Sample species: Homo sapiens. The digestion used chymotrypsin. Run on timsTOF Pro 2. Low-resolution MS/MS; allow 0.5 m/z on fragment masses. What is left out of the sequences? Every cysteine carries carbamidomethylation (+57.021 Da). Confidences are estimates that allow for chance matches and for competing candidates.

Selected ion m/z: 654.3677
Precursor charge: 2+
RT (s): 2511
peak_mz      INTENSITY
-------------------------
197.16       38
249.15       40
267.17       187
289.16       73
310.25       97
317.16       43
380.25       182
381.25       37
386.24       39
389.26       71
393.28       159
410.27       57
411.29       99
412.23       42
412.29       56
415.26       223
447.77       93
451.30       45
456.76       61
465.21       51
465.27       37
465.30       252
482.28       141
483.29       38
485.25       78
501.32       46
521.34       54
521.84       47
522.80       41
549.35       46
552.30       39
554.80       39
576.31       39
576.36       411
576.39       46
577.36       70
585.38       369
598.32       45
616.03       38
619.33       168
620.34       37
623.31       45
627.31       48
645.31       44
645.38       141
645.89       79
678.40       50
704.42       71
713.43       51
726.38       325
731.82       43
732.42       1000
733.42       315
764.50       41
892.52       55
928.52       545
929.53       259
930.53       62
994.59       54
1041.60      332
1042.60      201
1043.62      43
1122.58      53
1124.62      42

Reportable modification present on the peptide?
Negative.

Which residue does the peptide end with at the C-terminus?
F (phenylalanine).

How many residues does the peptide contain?
12 residues.

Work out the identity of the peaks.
{"267.17": "y2", "380.25": "y3", "576.36": "y5", "619.33": "b6", "310.25": "b6^2+", "732.42": "b7", "415.26": "b8^2+", "928.52": "b9", "1041.60": "b10", "249.15": "y2-H2O", "1124.62": "b11-H2O", "704.42": "a7", "645.38": "precursor-H2O^2+", "381.25": "y3 13C", "620.34": "b6 13C", "733.42": "b7 13C", "929.53": "b9 13C", "1042.60": "b10 13C"}

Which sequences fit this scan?
IHPDGVIPVLTF [very high, 99%]

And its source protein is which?
NADH dehydrogenase [ubiquinone] iron-sulfur protein 3, mitochondrial (NDUFS3, O75489), residues 88 to 99.

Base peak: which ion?
The peak at m/z 732.42 comes from b7, that is, the first 7 residues (IHPDGVI), charge 1+.